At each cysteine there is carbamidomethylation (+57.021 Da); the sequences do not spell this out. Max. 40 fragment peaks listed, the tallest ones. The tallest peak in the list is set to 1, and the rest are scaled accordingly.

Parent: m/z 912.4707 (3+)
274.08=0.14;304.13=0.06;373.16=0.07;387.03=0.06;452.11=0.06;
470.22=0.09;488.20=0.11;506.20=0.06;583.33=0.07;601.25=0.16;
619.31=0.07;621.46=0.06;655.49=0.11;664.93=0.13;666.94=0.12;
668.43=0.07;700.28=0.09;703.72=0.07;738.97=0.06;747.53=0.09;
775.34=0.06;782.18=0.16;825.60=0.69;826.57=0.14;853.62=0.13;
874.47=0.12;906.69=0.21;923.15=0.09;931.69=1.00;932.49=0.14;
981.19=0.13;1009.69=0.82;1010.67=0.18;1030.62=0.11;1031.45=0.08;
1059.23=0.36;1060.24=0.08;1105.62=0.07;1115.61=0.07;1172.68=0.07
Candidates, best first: unknown

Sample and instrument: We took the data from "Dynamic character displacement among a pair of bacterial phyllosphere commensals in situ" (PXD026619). Organisms in this study: Rhizobium sp. Leaf68 and Sphingomonas sp. Leaf257. The peptides come from proteins digested with trypsin. Tandem mass spectra were obtained on Orbitrap Fusion by means of HCD fragmentation. Fragment m/z values are accurate only to about 0.5.